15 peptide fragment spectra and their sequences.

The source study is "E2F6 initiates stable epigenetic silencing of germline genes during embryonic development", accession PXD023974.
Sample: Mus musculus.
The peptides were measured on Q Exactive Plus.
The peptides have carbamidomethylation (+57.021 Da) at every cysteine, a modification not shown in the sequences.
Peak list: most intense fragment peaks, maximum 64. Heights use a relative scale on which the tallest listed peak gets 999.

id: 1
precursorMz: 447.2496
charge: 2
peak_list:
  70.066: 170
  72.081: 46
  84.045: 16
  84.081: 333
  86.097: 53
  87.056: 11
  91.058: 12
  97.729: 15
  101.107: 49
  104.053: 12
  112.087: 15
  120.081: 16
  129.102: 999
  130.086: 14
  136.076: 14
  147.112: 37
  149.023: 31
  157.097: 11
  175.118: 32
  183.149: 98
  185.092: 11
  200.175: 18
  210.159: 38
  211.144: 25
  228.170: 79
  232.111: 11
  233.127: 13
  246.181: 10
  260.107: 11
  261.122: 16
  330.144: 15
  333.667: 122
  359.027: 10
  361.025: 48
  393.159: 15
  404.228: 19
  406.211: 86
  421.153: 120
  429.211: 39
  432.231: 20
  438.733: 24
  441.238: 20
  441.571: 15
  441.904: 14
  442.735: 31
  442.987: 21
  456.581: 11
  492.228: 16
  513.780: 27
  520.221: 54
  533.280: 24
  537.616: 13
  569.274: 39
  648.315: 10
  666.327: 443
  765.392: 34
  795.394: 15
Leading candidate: KVPYCVK 0.99
Annotation: 147.112 = y1; 246.181 = y2; 406.211 = y3; 569.274 = y4; 666.327 = y5; 333.667 = y5^2+; 765.392 = y6; 228.170 = b2; 648.315 = b5; 129.102 = y1-H2O; 130.086 = y1-NH3; 210.159 = b2-H2O; 211.144 = b2-NH3; 101.107 = a1; 200.175 = a2; 438.733 = prec-NH3^2+; 421.153 = PYC internal; 520.221 = VPYC internal; 70.066 = immonium P; 72.081 = immonium V; 84.081 = immonium K-NH3; 136.076 = immonium Y

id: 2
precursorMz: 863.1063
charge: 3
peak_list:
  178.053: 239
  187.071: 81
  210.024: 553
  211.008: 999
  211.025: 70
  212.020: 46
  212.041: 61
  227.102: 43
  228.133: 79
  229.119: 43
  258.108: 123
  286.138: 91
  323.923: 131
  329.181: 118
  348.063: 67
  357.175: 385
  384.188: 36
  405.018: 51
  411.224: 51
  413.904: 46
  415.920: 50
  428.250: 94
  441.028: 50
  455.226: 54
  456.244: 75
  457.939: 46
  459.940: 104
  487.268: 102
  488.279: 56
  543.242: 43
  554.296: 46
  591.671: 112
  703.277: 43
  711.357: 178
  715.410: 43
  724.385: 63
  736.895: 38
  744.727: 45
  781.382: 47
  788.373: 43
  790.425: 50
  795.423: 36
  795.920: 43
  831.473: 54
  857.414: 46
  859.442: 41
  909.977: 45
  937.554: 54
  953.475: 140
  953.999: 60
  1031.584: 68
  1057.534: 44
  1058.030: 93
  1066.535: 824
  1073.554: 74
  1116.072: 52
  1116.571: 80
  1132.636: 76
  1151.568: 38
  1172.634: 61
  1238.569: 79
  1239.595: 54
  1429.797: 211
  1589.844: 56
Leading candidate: VAGEVPESTQCPSLTSLNTKDVVR 0.99
Annotation: 488.279 = y4; 831.473 = y7; 1031.584 = y9; 1132.636 = y10; 1429.797 = y13; 715.410 = y13^2+; 1589.844 = y14; 795.423 = y14^2+; 859.442 = y15^2+; 909.977 = y16^2+; 953.475 = y17^2+; 1066.535 = y19^2+; 1116.072 = y20^2+; 228.133 = b3; 357.175 = b4; 456.244 = b5; 1057.534 = y19-H2O^2+; 1058.030 = y19-NH3^2+; 1238.569 = b12-NH3; 329.181 = a4; 428.250 = a5; 857.414 = prec-NH3^3+; 258.108 = AGE internal; 286.138 = GEV internal; 543.242 = PESTQ internal; 703.277 = PESTQC internal; 795.920 = y14^2+ isotope; 1116.571 = y20^2+ isotope

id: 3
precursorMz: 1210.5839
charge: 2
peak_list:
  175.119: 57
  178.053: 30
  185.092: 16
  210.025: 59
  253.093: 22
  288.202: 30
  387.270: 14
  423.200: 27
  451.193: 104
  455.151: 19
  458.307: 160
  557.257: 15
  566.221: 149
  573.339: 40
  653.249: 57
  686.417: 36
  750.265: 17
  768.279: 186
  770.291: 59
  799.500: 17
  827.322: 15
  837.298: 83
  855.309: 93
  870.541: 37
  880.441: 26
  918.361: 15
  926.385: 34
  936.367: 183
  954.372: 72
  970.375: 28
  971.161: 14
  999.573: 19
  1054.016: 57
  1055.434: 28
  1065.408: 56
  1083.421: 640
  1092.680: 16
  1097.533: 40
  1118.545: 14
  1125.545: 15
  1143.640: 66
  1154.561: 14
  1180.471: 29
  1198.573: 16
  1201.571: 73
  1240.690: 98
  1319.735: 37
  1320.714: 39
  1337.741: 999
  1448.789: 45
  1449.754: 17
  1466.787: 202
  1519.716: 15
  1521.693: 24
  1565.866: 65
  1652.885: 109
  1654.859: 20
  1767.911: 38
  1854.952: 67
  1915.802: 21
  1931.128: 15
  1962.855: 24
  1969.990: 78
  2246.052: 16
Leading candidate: [Acetyl]-AAEHDSDSVEPPGSEALLDAVLR 0.99
Annotation: 175.119 = y1; 288.202 = y2; 387.270 = y3; 458.307 = y4; 573.339 = y5; 686.417 = y6; 799.500 = y7; 870.541 = y8; 999.573 = y9; 1143.640 = y11; 1240.690 = y12; 1337.741 = y13; 1466.787 = y14; 1565.866 = y15; 1652.885 = y16; 1767.911 = y17; 1854.952 = y18; 1969.990 = y19; 1054.016 = y20^2+; 1118.545 = y21^2+; 185.092 = b2; 451.193 = b4; 566.221 = b5; 653.249 = b6; 768.279 = b7; 855.309 = b8; 954.372 = b9; 1083.421 = b10; 1180.471 = b11; 1962.855 = b19; 2246.052 = b22; 1319.735 = y13-H2O; 1320.714 = y13-NH3; 1448.789 = y14-H2O; 1449.754 = y14-NH3; 750.265 = b7-H2O; 837.298 = b8-H2O; 936.367 = b9-H2O; 1065.408 = b10-H2O; 423.200 = a4; 827.322 = a8; 926.385 = a9; 1055.434 = a10; 1201.571 = prec-H2O^2+; 253.093 = HD internal; 455.151 = HDSD internal

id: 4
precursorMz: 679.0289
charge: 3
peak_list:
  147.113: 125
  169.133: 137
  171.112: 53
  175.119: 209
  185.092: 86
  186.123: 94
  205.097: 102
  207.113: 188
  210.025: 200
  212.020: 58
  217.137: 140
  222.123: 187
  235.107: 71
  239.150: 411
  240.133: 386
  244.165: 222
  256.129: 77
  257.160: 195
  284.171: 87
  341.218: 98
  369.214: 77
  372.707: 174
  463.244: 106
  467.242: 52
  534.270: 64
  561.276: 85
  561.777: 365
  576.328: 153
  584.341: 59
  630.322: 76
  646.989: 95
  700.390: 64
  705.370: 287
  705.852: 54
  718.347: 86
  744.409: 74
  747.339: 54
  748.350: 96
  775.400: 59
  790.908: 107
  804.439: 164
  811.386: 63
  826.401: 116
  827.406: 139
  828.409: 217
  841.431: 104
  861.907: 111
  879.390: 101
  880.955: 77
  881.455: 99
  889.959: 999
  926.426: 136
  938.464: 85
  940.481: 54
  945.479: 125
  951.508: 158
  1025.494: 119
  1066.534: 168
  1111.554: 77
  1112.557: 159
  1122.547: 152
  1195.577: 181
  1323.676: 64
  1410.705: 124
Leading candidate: KQPTGLSKEDFVEICKR 0.99
Annotation: 175.119 = y1; 463.244 = y3; 576.328 = y4; 705.370 = y5; 804.439 = y6; 951.508 = y7; 1066.534 = y8; 1195.577 = y9; 1323.676 = y10; 1410.705 = y11; 705.852 = y11^2+; 790.908 = y13^2+; 841.431 = y14^2+; 889.959 = y15^2+; 257.160 = b2; 880.955 = y15-H2O^2+; 945.479 = y16-NH3^2+; 239.150 = b2-H2O; 240.133 = b2-NH3; 534.270 = b10-NH3^2+; 171.112 = GL internal; 256.129 = PTG internal; 369.214 = PTGL internal; 584.341 = PTGLSK internal; 881.455 = y15-H2O^2+ isotope

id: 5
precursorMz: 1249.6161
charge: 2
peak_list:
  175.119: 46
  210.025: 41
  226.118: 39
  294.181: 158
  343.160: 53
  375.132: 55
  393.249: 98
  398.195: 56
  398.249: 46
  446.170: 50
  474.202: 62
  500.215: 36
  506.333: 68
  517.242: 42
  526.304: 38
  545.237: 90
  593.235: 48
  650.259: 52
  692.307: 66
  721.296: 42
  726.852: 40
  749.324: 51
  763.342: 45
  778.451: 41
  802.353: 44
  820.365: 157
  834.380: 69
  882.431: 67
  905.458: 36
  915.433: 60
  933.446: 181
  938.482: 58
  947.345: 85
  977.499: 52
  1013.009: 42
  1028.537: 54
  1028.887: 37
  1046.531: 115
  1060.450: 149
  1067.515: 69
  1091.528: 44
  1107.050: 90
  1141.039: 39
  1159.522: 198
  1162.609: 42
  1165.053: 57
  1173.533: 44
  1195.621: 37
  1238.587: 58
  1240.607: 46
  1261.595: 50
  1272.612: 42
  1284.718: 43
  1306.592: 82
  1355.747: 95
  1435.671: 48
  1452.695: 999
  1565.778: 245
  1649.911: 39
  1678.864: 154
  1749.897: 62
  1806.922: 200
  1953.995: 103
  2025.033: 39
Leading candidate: VADGMAFGALLPCKECSGQLVFK 0.99
Annotation: 294.181 = y2; 393.249 = y3; 506.333 = y4; 778.451 = y7; 938.482 = y8; 1067.515 = y9; 1195.621 = y10; 1452.695 = y12; 726.852 = y12^2+; 1565.778 = y13; 1678.864 = y14; 1749.897 = y15; 1806.922 = y16; 1953.995 = y17; 977.499 = y17^2+; 2025.033 = y18; 1013.009 = y18^2+; 1107.050 = y20^2+; 343.160 = b4; 474.202 = b5; 545.237 = b6; 692.307 = b7; 749.324 = b8; 820.365 = b9; 933.446 = b10; 1046.531 = b11; 1435.671 = y12-NH3; 802.353 = b9-H2O; 915.433 = b10-H2O; 517.242 = a6; 905.458 = a10; 1240.607 = prec-H2O^2+; 375.132 = ADGM internal

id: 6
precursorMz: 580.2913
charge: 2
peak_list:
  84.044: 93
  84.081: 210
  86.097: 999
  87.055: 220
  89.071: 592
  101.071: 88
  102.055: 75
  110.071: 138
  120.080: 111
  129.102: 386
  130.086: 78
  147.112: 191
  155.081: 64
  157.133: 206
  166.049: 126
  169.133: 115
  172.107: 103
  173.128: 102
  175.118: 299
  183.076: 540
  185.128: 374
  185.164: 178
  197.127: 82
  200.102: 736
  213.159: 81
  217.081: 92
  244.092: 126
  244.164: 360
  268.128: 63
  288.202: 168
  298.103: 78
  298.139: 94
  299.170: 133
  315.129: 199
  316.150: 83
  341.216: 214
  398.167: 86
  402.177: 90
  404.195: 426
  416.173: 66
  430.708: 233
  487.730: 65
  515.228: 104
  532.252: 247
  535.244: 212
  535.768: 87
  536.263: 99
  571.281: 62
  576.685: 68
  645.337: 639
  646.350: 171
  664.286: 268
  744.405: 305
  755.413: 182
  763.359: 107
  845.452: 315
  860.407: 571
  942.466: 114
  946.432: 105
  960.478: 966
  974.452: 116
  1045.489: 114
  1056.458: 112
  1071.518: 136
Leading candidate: AQDTVLQCPK 0.99
Annotation: 147.112 = y1; 244.164 = y2; 404.195 = y3; 532.252 = y4; 645.337 = y5; 744.405 = y6; 845.452 = y7; 960.478 = y8; 200.102 = b2; 315.129 = b3; 416.173 = b4; 129.102 = y1-H2O; 130.086 = y1-NH3; 942.466 = y8-H2O; 1071.518 = y9-NH3; 535.768 = y9-H2O^2+; 536.263 = y9-NH3^2+; 183.076 = b2-NH3; 298.103 = b3-NH3; 398.167 = b4-H2O; 172.107 = a2; 571.281 = prec-H2O^2+; 185.164 = VL-CO internal; 213.159 = VL internal; 217.081 = DT internal; 244.092 = QD internal; 298.139 = DTV-H2O internal; 316.150 = DTV internal; 341.216 = VLQ internal; 402.177 = LQC internal; 84.044 = immonium Q-NH3; 84.081 = immonium K-NH3; 86.097 = immonium L/I; 101.071 = immonium Q; 646.350 = y5 isotope

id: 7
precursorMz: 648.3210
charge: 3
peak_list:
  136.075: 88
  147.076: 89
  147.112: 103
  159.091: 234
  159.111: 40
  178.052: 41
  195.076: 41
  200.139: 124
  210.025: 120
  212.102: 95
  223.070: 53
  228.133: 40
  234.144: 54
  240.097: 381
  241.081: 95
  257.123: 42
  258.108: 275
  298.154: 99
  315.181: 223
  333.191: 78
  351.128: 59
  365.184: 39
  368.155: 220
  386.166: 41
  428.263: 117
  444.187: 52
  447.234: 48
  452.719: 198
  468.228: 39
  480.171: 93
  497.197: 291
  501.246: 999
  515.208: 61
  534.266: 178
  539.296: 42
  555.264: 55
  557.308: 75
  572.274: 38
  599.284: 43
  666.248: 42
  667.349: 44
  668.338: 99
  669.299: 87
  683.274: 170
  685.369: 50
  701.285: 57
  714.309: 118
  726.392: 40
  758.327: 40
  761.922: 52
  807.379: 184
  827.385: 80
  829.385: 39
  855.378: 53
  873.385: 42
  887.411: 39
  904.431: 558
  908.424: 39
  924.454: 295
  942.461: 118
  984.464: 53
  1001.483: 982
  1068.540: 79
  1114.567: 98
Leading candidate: EQQEWKIPPCISNWK 0.99
Annotation: 147.112 = y1; 333.191 = y2; 447.234 = y3; 534.266 = y4; 807.379 = y6; 904.431 = y7; 452.719 = y7^2+; 1001.483 = y8; 501.246 = y8^2+; 1114.567 = y9; 258.108 = b2; 386.166 = b3; 515.208 = b4; 701.285 = b5; 829.385 = b6; 942.461 = b7; 315.181 = y2-H2O; 887.411 = y7-NH3; 984.464 = y8-NH3; 240.097 = b2-H2O; 241.081 = b2-NH3; 368.155 = b3-H2O; 497.197 = b4-H2O; 683.274 = b5-H2O; 924.454 = b7-H2O; 257.123 = QQ internal; 428.263 = WKI internal; 444.187 = QEW internal; 468.228 = IPPC internal; 555.264 = PPCIS internal; 557.308 = EWKI internal; 572.274 = QEWK internal; 669.299 = PPCISN internal; 758.327 = PCISNW internal; 159.091 = immonium W

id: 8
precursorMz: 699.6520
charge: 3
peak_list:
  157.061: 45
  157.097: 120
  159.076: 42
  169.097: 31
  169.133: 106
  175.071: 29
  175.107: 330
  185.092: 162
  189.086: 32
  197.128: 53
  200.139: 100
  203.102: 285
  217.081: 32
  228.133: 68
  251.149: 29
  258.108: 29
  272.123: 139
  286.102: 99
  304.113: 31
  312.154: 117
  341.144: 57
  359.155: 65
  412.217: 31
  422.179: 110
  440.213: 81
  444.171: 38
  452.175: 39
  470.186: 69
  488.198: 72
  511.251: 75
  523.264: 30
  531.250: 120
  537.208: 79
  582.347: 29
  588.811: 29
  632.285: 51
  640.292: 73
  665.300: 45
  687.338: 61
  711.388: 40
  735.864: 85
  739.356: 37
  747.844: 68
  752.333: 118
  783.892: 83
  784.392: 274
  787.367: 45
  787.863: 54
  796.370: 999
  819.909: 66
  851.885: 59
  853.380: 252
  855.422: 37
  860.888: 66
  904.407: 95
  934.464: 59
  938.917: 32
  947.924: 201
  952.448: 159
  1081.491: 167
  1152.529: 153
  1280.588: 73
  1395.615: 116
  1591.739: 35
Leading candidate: TTSSEPVDQAEVTSKDCSR 0.99
Annotation: 422.179 = y3; 537.208 = y4; 665.300 = y5; 752.333 = y6; 853.380 = y7; 952.448 = y8; 1081.491 = y9; 1152.529 = y10; 1280.588 = y11; 1395.615 = y12; 747.844 = y13^2+; 1591.739 = y14; 796.370 = y14^2+; 860.888 = y15^2+; 904.407 = y16^2+; 947.924 = y17^2+; 203.102 = b2; 632.285 = y11-NH3^2+; 787.367 = y14-H2O^2+; 787.863 = y14-NH3^2+; 851.885 = y15-H2O^2+; 938.917 = y17-H2O^2+; 185.092 = b2-H2O; 272.123 = b3-H2O; 359.155 = b4-H2O; 488.198 = b5-H2O; 175.107 = a2; 157.061 = SS-H2O internal; 169.133 = PV-CO internal; 175.071 = SS internal; 189.086 = TS internal; 197.128 = PV internal; 217.081 = SE internal; 286.102 = SSE-H2O internal; 304.113 = SSE internal; 312.154 = PVD internal; 440.213 = PVDQ internal; 444.171 = DQAE internal; 511.251 = PVDQA internal; 640.292 = PVDQAE internal

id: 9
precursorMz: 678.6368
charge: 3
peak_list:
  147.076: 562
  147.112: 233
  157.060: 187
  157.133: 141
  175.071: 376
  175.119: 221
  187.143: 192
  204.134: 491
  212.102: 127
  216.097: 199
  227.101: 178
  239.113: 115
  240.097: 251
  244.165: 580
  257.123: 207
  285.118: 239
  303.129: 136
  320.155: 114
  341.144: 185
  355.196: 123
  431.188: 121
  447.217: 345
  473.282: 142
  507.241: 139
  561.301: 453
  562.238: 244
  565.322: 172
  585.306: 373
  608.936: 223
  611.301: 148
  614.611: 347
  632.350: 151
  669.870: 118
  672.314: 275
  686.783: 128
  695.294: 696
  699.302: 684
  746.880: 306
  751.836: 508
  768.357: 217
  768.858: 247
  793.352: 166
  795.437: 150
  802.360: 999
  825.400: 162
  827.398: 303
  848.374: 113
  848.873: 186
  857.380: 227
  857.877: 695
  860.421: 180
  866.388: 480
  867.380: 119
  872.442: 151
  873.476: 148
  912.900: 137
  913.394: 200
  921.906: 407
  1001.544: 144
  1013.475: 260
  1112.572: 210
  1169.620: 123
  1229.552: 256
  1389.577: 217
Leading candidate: SSQQTLCSEWKHDNEGK 0.99
Annotation: 147.112 = y1; 204.134 = y2; 447.217 = y4; 699.302 = y6; 827.398 = y7; 1013.475 = y8; 507.241 = y8^2+; 1229.552 = y10; 1389.577 = y11; 695.294 = y11^2+; 751.836 = y12^2+; 802.360 = y13^2+; 866.388 = y14^2+; 175.071 = b2; 303.129 = b3; 431.188 = b4; 686.783 = y11-NH3^2+; 793.352 = y13-H2O^2+; 857.380 = y14-H2O^2+; 857.877 = y14-NH3^2+; 921.906 = y15-NH3^2+; 157.060 = b2-H2O; 285.118 = b3-H2O; 147.076 = a2; 216.097 = SQ internal; 257.123 = QQ internal

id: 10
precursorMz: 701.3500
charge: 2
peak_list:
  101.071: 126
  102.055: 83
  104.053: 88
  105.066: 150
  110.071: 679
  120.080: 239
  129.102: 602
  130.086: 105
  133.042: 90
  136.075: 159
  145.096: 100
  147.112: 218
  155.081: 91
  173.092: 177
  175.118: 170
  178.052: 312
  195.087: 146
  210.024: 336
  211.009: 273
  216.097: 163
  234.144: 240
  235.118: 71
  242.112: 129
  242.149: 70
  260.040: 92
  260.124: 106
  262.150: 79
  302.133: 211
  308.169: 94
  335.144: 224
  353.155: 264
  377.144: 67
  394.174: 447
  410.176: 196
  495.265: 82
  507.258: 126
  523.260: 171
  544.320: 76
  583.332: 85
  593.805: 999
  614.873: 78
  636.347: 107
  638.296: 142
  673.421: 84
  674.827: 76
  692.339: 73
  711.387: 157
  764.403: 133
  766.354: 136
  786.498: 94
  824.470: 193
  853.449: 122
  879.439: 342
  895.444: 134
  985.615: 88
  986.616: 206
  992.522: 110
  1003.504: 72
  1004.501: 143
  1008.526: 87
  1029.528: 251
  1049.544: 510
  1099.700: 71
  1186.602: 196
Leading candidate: SQHGILQMICSK 0.99
Annotation: 147.112 = y1; 234.144 = y2; 394.174 = y3; 507.258 = y4; 638.296 = y5; 766.354 = y6; 879.439 = y7; 992.522 = y8; 1049.544 = y9; 1186.602 = y10; 593.805 = y10^2+; 216.097 = b2; 353.155 = b3; 410.176 = b4; 523.260 = b5; 636.347 = b6; 764.403 = b7; 895.444 = b8; 1008.526 = b9; 129.102 = y1-H2O; 130.086 = y1-NH3; 377.144 = y3-NH3; 335.144 = b3-H2O; 495.265 = a5; 692.339 = prec-H2O^2+; 195.087 = HG internal; 242.149 = LQ internal; 308.169 = HGI internal; 101.071 = immonium Q; 104.053 = immonium M; 110.071 = immonium H; 133.042 = immonium C(cam)

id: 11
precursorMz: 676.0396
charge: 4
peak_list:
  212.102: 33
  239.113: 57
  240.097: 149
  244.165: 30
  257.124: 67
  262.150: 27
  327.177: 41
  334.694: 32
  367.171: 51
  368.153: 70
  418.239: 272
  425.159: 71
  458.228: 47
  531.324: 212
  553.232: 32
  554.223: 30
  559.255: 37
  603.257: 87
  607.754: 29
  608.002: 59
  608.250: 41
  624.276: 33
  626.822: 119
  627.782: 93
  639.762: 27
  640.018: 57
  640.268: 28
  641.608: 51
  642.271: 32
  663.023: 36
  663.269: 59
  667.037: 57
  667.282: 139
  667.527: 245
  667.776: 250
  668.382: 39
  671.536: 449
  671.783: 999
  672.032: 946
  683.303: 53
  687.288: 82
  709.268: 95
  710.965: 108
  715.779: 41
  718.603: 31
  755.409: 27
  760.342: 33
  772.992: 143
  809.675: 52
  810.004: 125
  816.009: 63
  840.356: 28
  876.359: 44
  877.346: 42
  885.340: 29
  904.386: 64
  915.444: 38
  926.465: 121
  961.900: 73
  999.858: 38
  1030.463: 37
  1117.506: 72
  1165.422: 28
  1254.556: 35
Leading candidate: QQQGEAHDGACHQHSDCSHLGVSR 0.99
Annotation: 262.150 = y2; 418.239 = y4; 531.324 = y5; 668.382 = y6; 334.694 = y6^2+; 755.409 = y7; 915.444 = y8; 458.228 = y8^2+; 1030.463 = y9; 1117.506 = y10; 559.255 = y10^2+; 1254.556 = y11; 627.782 = y11^2+; 760.342 = y13^2+; 840.356 = y14^2+; 904.386 = y16^2+; 603.257 = y16^3+; 961.900 = y17^2+; 641.608 = y17^3+; 687.288 = y18^3+; 710.965 = y19^3+; 772.992 = y21^3+; 257.124 = b2; 683.303 = y12-NH3^2+; 239.113 = b2-H2O; 240.097 = b2-NH3; 367.171 = b3-H2O; 368.153 = b3-NH3; 553.232 = b5-H2O; 554.223 = b5-NH3; 624.276 = b6-H2O; 876.359 = b8-H2O; 877.346 = b8-NH3; 1165.422 = b11-NH3; 715.779 = b13-NH3^2+; 885.340 = b16-NH3^2+; 671.536 = prec-H2O^4+; 671.783 = prec-NH3^4+; 672.032 = prec-NH3^4+ isotope

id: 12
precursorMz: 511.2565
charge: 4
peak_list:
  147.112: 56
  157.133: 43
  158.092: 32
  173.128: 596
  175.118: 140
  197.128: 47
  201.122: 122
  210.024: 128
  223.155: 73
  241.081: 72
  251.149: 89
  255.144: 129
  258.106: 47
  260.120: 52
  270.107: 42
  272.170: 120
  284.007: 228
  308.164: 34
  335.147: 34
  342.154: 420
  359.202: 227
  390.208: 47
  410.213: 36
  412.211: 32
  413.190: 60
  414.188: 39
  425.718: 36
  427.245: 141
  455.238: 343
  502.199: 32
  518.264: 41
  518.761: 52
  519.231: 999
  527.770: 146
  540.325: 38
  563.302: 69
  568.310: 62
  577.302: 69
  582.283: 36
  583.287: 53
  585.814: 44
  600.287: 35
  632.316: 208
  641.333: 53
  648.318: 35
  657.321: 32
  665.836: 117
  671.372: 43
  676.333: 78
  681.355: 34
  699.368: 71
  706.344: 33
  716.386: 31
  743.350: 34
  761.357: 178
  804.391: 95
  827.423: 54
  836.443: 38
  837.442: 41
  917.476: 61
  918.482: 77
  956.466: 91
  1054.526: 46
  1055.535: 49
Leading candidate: FGHIPSKGETVQEICSPR 0.99
Annotation: 175.118 = y1; 272.170 = y2; 359.202 = y3; 519.231 = y4; 260.120 = y4^2+; 632.316 = y5; 761.357 = y6; 342.154 = b3; 455.238 = b4; 1054.526 = b10; 527.770 = b10^2+; 577.302 = b11^2+; 641.333 = b12^2+; 158.092 = y1-NH3; 255.144 = y2-NH3; 743.350 = y6-H2O; 518.761 = b10-H2O^2+; 427.245 = a4; 173.128 = TV-CO internal; 201.122 = TV internal; 223.155 = HI-CO internal; 251.149 = HI internal; 258.106 = QE internal; 600.287 = PSKGET internal; 1055.535 = b10 isotope

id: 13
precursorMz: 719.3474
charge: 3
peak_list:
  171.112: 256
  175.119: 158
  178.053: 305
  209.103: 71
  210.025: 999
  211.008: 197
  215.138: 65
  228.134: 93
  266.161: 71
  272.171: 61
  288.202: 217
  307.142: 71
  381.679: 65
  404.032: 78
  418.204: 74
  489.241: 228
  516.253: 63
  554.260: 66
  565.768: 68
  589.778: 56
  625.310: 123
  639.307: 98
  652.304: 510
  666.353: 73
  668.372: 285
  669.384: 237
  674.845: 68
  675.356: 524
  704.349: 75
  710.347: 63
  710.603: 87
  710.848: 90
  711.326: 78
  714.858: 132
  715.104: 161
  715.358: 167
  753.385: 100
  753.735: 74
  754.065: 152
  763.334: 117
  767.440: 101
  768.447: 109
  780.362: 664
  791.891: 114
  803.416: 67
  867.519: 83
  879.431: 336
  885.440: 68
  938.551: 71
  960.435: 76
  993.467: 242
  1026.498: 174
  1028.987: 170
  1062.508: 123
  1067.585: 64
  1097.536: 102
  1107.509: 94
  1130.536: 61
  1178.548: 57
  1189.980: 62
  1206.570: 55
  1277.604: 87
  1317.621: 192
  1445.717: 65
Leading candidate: VAGCSVHKGYAFVQYANER 0.99
Annotation: 175.119 = y1; 418.204 = y3; 489.241 = y4; 652.304 = y5; 780.362 = y6; 879.431 = y7; 1026.498 = y8; 1097.536 = y9; 1317.621 = y11; 1445.717 = y12; 791.891 = y13^2+; 993.467 = y17^2+; 1028.987 = y18^2+; 171.112 = b2; 228.134 = b3; 711.326 = b7; 1130.536 = b11; 565.768 = b11^2+; 1277.604 = b12; 639.307 = b12^2+; 763.334 = y6-NH3; 381.679 = y6-H2O^2+; 266.161 = HK internal

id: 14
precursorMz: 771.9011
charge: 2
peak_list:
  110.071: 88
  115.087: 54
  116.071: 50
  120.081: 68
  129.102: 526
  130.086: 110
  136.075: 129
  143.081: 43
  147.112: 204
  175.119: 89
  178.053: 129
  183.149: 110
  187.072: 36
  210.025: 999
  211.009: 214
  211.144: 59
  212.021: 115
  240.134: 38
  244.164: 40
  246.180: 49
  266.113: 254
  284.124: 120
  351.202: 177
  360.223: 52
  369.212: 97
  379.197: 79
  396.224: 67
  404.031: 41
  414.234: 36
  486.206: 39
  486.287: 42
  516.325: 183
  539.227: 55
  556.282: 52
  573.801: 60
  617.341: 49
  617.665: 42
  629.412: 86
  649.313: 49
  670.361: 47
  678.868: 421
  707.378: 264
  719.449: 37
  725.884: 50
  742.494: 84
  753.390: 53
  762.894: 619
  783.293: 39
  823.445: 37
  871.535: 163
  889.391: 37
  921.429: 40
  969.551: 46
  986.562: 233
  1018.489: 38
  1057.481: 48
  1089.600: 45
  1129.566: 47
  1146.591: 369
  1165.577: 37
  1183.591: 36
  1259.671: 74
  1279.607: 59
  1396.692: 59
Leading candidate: EGPLCDELIRNVK 0.99
Annotation: 147.112 = y1; 246.180 = y2; 360.223 = y3; 516.325 = y4; 629.412 = y5; 742.494 = y6; 871.535 = y7; 986.562 = y8; 1146.591 = y9; 573.801 = y9^2+; 1259.671 = y10; 678.868 = y11^2+; 707.378 = y12^2+; 187.072 = b2; 284.124 = b3; 649.313 = b11^2+; 1396.692 = b12; 129.102 = y1-H2O; 130.086 = y1-NH3; 1129.566 = y9-NH3; 670.361 = y11-NH3^2+; 266.113 = b3-H2O; 379.197 = b4-H2O; 539.227 = b5-H2O; 783.293 = b7-H2O; 1279.607 = b11-H2O; 762.894 = prec-H2O^2+; 183.149 = PL-CO internal; 211.144 = PL internal; 486.206 = PLCD internal

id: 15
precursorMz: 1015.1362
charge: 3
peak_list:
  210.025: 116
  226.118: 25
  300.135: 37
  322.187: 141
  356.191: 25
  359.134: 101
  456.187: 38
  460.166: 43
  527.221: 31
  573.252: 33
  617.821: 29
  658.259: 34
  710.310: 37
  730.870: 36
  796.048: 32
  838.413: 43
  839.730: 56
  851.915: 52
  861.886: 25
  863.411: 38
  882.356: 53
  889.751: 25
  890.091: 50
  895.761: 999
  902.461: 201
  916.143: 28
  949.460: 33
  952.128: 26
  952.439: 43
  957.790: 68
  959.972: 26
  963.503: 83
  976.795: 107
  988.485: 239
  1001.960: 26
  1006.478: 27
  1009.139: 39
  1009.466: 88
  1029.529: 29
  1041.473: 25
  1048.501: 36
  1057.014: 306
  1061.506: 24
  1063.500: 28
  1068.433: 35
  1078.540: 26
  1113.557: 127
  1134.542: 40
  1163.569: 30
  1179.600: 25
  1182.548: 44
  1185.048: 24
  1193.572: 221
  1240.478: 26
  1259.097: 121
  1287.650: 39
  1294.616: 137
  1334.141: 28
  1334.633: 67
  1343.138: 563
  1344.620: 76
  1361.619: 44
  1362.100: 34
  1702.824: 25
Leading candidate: DGWPAMCIHGDKSQPERDWVLNEFR 0.99
Annotation: 322.187 = y2; 226.118 = y3^2+; 963.503 = y7; 1078.540 = y8; 617.821 = y9^2+; 730.870 = y11^2+; 838.413 = y13^2+; 902.461 = y14^2+; 959.972 = y15^2+; 988.485 = y16^2+; 1057.014 = y17^2+; 1113.557 = y18^2+; 1193.572 = y19^2+; 1259.097 = y20^2+; 1294.616 = y21^2+; 1343.138 = y22^2+; 895.761 = y22^3+; 957.790 = y23^3+; 976.795 = y24^3+; 359.134 = b3; 456.187 = b4; 527.221 = b5; 658.259 = b6; 1068.433 = b9; 1240.478 = b11; 1361.619 = b23^2+; 1061.506 = y8-NH3; 1048.501 = y17-NH3^2+; 1185.048 = y19-NH3^2+; 1334.141 = y22-H2O^2+; 1334.633 = y22-NH3^2+; 1009.139 = prec-H2O^3+; 1009.466 = prec-NH3^3+; 300.135 = PAM internal; 460.166 = PAMC internal; 573.252 = PAMCI internal; 710.310 = PAMCIH internal; 1362.100 = b23^2+ isotope